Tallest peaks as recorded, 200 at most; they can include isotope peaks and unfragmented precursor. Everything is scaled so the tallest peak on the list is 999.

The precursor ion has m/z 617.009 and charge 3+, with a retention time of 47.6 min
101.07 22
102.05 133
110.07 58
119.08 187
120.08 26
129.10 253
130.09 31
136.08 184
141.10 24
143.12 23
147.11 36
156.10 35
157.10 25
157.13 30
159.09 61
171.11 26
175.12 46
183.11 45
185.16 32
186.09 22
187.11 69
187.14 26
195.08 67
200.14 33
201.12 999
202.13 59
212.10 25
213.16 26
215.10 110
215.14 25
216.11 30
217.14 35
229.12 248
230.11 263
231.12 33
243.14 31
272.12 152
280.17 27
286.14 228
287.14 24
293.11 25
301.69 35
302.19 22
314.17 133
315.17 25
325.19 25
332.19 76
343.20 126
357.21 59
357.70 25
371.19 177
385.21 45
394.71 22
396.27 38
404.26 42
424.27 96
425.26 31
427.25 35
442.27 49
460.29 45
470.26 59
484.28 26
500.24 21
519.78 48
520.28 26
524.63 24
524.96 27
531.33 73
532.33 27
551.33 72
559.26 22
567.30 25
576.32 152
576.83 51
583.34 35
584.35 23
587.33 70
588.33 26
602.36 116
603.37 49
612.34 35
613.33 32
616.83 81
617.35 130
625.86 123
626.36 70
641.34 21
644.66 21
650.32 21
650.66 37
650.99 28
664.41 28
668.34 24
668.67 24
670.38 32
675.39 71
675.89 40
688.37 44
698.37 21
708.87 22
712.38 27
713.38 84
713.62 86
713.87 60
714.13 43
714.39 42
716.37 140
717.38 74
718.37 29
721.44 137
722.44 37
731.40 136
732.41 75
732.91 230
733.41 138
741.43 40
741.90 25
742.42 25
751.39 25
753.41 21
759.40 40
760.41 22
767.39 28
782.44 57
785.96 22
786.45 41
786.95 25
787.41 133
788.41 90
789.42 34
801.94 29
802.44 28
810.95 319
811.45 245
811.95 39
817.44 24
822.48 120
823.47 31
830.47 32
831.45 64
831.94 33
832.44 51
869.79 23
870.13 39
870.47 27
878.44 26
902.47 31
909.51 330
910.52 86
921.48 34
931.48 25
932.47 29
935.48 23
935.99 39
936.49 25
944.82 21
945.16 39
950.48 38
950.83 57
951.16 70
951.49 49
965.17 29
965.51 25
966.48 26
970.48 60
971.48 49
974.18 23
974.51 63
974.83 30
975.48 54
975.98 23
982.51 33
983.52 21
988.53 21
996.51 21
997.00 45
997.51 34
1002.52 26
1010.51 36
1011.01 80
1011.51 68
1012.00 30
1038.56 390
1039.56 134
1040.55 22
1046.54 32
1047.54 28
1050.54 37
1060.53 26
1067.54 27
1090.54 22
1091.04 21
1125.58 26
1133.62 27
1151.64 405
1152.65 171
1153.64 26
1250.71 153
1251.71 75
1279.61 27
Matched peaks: imm. E at 102.05 | imm. F at 120.08 | internal GV-CO at 129.10 | internal LG-CO at 143.12 | internal GV at 157.10 | internal LG at 171.11 | y1 at 175.12 | internal VL-CO at 185.16 | internal VD-CO at 187.11 | a2 at 201.12 | a2 M+1 at 202.13 | internal VL at 213.16 | internal VD at 215.10 | internal LE-CO at 215.14 | b2 at 229.12 | internal LE at 243.14 | internal GVD at 272.12 | b3 at 286.14 | b3 M+1 at 287.14 | internal VDV at 314.17 | internal GVDV at 371.19 | b4 at 385.21 | y3 at 404.26 | internal DVVL at 427.25 | b5 at 500.24 | y9++ at 519.78 | y9++ M+1 at 520.28 | y4 at 551.33 | y10++ at 576.32 | y10++ M+1 at 576.83 | y11++ at 625.86 | y11++ M+1 at 626.36 | y5 at 664.41 | y12++ at 675.39 | y12++ M+1 at 675.89 | b7 at 698.37 | y6 at 721.44 | y6 M+1 at 722.44 | y13++ at 732.91 | y13++ M+1 at 733.41 | y14++ at 782.44 | y15-H2O++ at 801.94 | y15-H2O++ M+1 at 802.44 | y15++ at 810.95 | y15++ M+1 at 811.45 | y15++ M+2 at 811.95 | y7 at 822.48 | y8 at 909.51 | y8 M+1 at 910.52 | y9 at 1038.56 | y9 M+1 at 1039.56 | y10-H2O at 1133.62 | y10 at 1151.64 | y10 M+1 at 1152.65 | y10 M+2 at 1153.64 | y11 at 1250.71 | y11 M+1 at 1251.71
Proposed sequence: DLGVDVVLESTGLFTKR (almost certain)
Modifications: none; Theoretical neutral mass: 1847.9993 Da; Cleavages seen: 14 of 16; Neutral mass: 1848.005 Da; Order not fixed by the main ion series: D1-L2, T15-K16

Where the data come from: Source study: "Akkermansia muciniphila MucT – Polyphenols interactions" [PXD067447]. The sample analysed here came from Akkermansia muciniphila ATCC BAA-835. Sample conditions: strain: MucT (ATCC BAA-835); material: cells; medium: basal medium; treatment: vehicle control; time: 21 h. For digestion, trypsin was used. The mass spectrometer used was Orbitrap Exploris 480, with HCD as the fragmentation method.